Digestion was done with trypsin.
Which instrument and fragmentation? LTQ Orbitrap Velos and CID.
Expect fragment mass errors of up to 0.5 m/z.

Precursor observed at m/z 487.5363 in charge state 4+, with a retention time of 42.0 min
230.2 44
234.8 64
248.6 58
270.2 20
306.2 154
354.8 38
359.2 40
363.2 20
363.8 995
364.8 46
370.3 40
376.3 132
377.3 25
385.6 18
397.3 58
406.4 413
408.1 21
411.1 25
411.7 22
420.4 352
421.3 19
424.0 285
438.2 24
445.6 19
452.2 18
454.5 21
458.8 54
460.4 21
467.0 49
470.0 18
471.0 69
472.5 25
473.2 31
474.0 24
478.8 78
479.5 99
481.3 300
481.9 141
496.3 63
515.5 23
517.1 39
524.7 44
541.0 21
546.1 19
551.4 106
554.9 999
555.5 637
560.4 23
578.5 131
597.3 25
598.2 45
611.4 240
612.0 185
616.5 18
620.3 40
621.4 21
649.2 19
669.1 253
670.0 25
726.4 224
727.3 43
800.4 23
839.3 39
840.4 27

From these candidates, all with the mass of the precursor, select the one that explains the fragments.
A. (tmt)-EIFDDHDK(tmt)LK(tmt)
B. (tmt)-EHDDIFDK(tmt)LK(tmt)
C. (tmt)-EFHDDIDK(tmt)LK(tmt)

B
b and y ions matched: 7 for A, 18 for B and 7 for C.

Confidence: 99%
Peak assignments: 306.2 [b3(2+)], 363.8 [b4(2+)], 376.3 [y1], 377.3 [y1 iso1], 420.4 [b5(2+)], 424.0 [y3(2+)], 496.3 [b2], 551.4 [b7(2+)], 554.9 [y5(2+)], 611.4 [b3], 669.1 [y7(2+)], 726.4 [b4 or y8(2+)], 839.3 [b5], 840.4 [b5 iso1]